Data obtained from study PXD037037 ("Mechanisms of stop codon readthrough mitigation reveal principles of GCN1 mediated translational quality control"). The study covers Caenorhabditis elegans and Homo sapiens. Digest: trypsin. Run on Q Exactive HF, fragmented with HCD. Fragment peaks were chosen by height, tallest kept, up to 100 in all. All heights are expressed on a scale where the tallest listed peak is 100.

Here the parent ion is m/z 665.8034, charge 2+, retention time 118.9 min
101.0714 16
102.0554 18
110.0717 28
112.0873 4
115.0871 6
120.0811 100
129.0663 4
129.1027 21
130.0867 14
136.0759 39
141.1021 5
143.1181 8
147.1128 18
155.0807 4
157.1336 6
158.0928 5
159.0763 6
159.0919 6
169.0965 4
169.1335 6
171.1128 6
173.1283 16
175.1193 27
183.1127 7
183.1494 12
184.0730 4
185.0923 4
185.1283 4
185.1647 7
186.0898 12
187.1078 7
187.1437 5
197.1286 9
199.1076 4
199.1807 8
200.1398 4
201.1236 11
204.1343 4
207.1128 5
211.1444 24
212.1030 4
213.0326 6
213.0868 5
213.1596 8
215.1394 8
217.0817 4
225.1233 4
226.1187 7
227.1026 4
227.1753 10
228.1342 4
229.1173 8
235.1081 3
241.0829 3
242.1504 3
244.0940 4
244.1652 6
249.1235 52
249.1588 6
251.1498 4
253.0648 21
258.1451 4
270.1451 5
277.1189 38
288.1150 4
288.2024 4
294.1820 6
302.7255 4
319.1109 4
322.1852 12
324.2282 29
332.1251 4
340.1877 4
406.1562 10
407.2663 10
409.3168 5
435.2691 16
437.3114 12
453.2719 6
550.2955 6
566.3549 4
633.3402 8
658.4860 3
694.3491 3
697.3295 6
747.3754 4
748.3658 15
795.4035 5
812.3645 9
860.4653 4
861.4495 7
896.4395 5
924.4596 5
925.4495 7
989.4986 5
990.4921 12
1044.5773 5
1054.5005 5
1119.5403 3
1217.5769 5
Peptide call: FEELN(deam)M(ox)DLFR (99%)
Modified residues: deamidation on N5 and oxidation on M6
Monoisotopic mass: 1329.5911 Da
Precursor mass error: +0.9 ppm
Matched intensity: 36%
Bonds covered: 8 of 9
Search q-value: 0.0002
Observed mass: 1329.592 Da
Order taken from the database: F1-E2
Peak identities:
102.0554	Imm-E
112.0873	Imm-R-NH3
120.0811	Imm-F
158.0928	y1-NH3
175.1193	y1
249.1235	a2
277.1189	b2
322.1852	y2
406.1562	b3
435.2691	y3
550.2955	y4
697.3295	y5
748.3658	y6-CH4SO
812.3645	y6
861.4495	y7-CH4SO
925.4495	y7
990.4921	y8-CH4SO
1054.5005	y8